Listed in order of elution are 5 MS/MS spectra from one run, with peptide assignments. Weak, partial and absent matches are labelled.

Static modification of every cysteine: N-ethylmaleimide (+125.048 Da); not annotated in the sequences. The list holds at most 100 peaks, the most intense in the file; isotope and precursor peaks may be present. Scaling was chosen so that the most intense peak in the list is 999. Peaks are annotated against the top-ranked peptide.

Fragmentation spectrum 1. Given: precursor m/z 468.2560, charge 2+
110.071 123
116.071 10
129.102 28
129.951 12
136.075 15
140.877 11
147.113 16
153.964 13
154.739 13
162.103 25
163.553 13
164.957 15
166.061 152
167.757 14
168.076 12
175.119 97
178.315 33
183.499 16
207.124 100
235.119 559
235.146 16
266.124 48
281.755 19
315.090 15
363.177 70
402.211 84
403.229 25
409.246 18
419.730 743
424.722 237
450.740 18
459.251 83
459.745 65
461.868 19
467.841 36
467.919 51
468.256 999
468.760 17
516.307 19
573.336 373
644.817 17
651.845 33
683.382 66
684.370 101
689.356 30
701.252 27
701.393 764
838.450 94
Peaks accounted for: none
Peptide call: unknown

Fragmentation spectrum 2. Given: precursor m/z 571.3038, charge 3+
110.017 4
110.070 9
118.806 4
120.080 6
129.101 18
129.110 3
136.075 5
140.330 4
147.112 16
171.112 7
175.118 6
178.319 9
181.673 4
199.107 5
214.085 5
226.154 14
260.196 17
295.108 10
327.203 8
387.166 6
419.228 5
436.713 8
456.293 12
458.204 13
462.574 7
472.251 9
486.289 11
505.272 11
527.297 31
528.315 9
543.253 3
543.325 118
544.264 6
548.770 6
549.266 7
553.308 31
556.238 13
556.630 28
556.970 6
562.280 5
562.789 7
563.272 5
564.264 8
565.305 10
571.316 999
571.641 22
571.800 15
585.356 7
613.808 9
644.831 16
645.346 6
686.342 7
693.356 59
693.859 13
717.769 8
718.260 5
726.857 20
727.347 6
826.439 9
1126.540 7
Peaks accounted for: y(13)^2+ at 693.356 | b(14)^2+ at 726.857 | y(1)-18 at 129.101 | y(2) at 260.196 | y(12)^2+ at 644.831 | y(1) at 147.112 | y(13)^2+ isotope at 693.859 | y(4) at 486.289 | y(14)^3+ at 505.272 | prec-18^3+ at 565.305 | H immonium at 110.070 | b(12)^2+ at 613.808 | b(3) at 327.203 | y(5) at 585.356 | y(13)^3+ at 462.574 | internal PPPAAD at 549.266 | a(2) at 171.112 | y(7)^2+ at 419.228 | b(2) at 199.107
Peptide call: TPKPPPAADHDVPEIK
Probability: 0.98
Lower-ranked matches: none

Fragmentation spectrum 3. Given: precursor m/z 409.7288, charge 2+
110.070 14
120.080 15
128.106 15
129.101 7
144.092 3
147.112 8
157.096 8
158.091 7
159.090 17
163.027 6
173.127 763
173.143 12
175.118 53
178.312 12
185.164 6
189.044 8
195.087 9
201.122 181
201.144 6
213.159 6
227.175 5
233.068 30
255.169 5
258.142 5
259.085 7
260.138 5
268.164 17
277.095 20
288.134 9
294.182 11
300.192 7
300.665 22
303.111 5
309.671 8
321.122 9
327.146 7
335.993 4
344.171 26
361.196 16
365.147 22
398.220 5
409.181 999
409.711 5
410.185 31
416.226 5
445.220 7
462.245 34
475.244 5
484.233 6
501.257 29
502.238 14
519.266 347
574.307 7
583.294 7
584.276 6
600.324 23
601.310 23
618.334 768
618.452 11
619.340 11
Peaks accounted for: y(5) at 618.334 | a(2) at 173.127 | y(4) at 519.266 | b(2) at 201.122 | y(1) at 175.118 | y(3) at 462.245 | y(4)-18 at 501.257 | y(2)-17 at 344.171 | y(5)-17 at 601.310 | y(5)-18 at 600.324 | y(5)-18^2+ at 300.665 | W immonium at 159.090 | y(2) at 361.196 | y(4)-17 at 502.238 | y(5) isotope at 619.340 | internal TW at 288.134 | y(5)^2+ at 309.671 | internal VG at 157.096 | y(3)-17 at 445.220 | internal VG-28 at 129.101 | b(3) at 300.192 | y(1)-17 at 158.091 | internal IV-28 at 185.164 | internal IV at 213.159 | internal VGT at 258.142 | y(4)^2+ at 260.138
Peptide call: SIVGTWR
Probability: 0.90
Lower-ranked matches: none

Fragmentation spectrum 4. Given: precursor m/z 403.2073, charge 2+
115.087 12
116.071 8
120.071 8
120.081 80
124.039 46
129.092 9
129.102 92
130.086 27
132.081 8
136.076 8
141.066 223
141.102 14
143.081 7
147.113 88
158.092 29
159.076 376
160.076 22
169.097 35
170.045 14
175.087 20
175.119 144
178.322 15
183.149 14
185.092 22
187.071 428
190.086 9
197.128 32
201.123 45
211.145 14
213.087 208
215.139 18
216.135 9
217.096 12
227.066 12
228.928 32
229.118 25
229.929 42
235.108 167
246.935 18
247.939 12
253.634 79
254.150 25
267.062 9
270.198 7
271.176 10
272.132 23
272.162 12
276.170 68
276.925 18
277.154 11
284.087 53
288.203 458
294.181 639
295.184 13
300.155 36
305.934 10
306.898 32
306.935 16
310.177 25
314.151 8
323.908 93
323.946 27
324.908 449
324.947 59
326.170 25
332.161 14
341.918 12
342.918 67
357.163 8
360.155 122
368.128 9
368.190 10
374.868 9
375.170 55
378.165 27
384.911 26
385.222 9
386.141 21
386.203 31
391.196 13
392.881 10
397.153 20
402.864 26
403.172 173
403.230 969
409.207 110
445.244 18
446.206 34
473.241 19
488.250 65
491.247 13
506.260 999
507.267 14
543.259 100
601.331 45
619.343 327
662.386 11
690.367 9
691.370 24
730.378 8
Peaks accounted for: y(4) at 506.260 | y(2) at 294.181 | b(2) at 187.071 | a(2) at 159.076 | y(5) at 619.343 | internal PD at 213.087 | internal PDF at 360.155 | y(3) at 409.207 | y(1)-18 at 129.102 | y(1) at 147.113 | F immonium at 120.081 | y(4)^2+ at 253.634 | y(2)-18 at 276.170 | y(4)-18 at 488.250 | y(5)-18 at 601.331 | b(3) at 300.155 | y(1)-17 at 130.086 | y(5)^2+ at 310.177 | internal IPD at 326.170 | internal PD-28 at 185.092 | internal IPDF at 473.241 | internal IP-28 at 183.149 | y(4) isotope at 507.267 | internal IP at 211.145 | y(3)-18 at 391.196 | y(2) isotope at 295.184 | a(3) at 272.162 | y(2)-17 at 277.154 | y(6)-18 at 730.378
Peptide call: GEIPDFK
Probability: 0.75
Lower-ranked matches: none

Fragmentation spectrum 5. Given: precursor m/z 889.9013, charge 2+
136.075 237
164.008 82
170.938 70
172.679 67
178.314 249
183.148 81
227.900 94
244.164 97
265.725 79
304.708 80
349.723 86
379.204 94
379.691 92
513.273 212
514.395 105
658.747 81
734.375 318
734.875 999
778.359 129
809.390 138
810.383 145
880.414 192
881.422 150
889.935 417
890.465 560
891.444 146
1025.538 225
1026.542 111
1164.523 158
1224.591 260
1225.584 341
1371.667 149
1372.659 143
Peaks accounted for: none
Peptide call: no peptide assigned

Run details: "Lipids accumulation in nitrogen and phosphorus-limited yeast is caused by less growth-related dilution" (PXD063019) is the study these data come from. The study's record names Yarrowia lipolytica and Rhodotorula toruloides. Proteins were digested with trypsin. Fragmentation technique: HCD.